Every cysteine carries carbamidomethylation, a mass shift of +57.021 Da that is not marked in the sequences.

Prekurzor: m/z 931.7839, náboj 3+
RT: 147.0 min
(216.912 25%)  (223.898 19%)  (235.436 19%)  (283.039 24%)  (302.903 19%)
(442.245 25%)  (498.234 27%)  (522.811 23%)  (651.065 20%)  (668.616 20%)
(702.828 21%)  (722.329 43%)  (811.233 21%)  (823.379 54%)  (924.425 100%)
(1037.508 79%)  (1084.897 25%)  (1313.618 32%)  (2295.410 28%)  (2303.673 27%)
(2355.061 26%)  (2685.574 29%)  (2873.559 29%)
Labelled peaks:
722.33	y6
823.38	y7
924.43	y8
1037.51	y9
1313.62	b12
Peptide: LGFSQFYLQGGDWGSLITTNMAQMK
Estimated probability: 0.60
Competing matches: -
Observed mass: 2792.330 Da

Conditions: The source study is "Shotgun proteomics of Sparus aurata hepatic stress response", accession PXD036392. Derived from Sparus aurata. The protein sample was treated with trypsin for digestion. Note that the instrument was Q Exactive.